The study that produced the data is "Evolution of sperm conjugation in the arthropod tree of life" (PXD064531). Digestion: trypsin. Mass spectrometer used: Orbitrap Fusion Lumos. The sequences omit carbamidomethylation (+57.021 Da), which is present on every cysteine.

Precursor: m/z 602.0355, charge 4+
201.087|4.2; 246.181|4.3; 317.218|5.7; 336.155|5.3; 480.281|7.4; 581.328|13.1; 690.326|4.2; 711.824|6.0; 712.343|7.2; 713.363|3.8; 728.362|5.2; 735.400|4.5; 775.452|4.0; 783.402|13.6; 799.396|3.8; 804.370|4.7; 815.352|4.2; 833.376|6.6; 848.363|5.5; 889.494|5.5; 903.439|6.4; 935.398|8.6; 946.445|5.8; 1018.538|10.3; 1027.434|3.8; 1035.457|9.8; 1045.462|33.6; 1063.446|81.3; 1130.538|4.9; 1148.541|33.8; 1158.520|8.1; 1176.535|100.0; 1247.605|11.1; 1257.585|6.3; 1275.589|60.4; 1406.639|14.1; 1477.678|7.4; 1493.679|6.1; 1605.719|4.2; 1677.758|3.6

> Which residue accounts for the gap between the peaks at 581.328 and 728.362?
Measured gap 147.034 versus residue mass 147.035: a match to methionine (M) with oxidation.

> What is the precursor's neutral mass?
The expression (m/z − 1.00728) × 4 evaluates to 2404.113 Da.

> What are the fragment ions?
int(AE) = 201.087 | y2 = 246.181 | y3 = 317.218 | int(TYA) = 336.155 | y4 = 480.281 | y5 = 581.328 | y6 = 728.362 | y7-CH4SO = 735.400 | y7 = 799.396 | b7 = 848.363 | b8 = 935.398 | a9 = 1035.457 | b9 = 1063.446 | a10 = 1148.541 | b10-H2O = 1158.520 | b10 = 1176.535 | a11 = 1247.605 | b11-H2O = 1257.585 | b11 = 1275.589 | b12 = 1406.639 | b13 = 1477.678 | b15 = 1677.758

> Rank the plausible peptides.
1) TEHTQNHSQIVMAEAM(ox)TYAVK: probable
2) TEHTQNHSQIVM(ox)AEAMTYAVK: outside chance